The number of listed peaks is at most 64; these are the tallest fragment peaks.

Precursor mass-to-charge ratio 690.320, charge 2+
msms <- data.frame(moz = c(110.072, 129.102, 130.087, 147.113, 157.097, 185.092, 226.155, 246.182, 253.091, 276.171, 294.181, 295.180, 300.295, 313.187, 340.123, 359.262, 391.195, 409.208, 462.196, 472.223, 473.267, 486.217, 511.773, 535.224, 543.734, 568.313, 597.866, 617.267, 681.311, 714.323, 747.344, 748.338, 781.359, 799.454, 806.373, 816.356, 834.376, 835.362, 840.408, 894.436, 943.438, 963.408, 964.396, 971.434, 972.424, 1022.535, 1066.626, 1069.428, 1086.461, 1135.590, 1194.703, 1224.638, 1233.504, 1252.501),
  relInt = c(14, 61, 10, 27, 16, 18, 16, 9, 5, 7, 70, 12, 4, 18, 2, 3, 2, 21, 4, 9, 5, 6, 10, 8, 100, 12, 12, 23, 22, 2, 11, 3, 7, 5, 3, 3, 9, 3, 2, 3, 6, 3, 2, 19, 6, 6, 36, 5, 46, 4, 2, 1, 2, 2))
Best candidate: YPRSENSHDFK [firm]
PTMs: none | Calculated monoisotopic mass: 1378.6266 Da | Backbone bonds with an ion: 6 of 10
Fragment assignments:
110.072: imm(H)
129.102: y1-H2O
130.087: y1-NH3
147.113: y1
253.091: int. HD
276.171: y2-H2O
294.181: y2
340.123: int. SHD
391.195: y3-H2O
409.208: y3
486.217: b8^2
535.224: b9-NH3^2
543.734: b9^2
617.267: b10^2
681.311: parent-H2O^2
747.344: b6
816.356: b7-H2O
834.376: b7
943.438: a8
963.408: y8
971.434: b8
1069.428: b9-NH3
1086.461: b9

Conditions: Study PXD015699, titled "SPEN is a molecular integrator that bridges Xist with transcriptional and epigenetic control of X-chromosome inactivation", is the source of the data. The sample was taken from Mus musculus. Conditions of this sample: material: nuclear extract; extract: GFP-trap immunoprecipitate. The protease here was trypsin. Fragmentation by HCD; spectra measured on Q Exactive HF-X.